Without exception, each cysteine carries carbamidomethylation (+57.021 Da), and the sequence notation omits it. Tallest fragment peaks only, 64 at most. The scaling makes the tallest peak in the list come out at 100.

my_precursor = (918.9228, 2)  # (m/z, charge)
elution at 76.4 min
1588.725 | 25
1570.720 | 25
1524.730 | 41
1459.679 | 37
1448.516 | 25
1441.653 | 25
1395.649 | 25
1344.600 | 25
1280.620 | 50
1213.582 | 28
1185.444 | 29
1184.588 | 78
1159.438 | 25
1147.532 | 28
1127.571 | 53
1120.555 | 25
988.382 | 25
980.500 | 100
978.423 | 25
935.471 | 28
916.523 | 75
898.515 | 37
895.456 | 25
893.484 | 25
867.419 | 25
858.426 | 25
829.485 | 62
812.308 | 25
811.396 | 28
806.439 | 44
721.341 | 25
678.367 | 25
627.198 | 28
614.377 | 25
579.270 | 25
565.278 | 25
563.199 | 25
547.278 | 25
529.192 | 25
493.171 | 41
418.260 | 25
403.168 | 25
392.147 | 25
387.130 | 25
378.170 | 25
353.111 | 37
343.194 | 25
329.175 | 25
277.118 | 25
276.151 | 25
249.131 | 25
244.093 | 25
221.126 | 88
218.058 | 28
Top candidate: TFEDCGFSSQIM(ox)SAIK (prob. 0.99)
Chemical formula: C78H121N19O28S2; Calculated monoisotopic mass: 1835.8070 Da; Precursor error: +13.1 ppm; Matched intensity: 38%; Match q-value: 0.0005; Stretches of unproven order: T1-F2, D4-C5, I11-M12, S13-K16
Fragment assignments:
a2+: 221.126
b3+: 378.170
internal FED: 392.147
y4+: 418.260
y13-H2O++: 721.341
y7+: 806.439
y8+: 893.484
y9+: 980.500
y10+: 1127.571
b10+: 1159.438
y11+: 1184.588
y12-CH4SO+: 1280.620
y13-CH4SO+: 1395.649
y13-H2O+: 1441.653
y13+: 1459.679
y14+: 1588.725

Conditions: The sample originates from Arabidopsis thaliana. Samples loaded on concentrator gel, in-gel trypsin digestion (Bruker Proteineer); nanoLC on BEH C18 column, 150 min gradient; TripleTOF 5600, positive ESI, information-dependent acquisition. Cleavage enzyme: trypsin. The instrument in this experiment was TripleTOF 5600.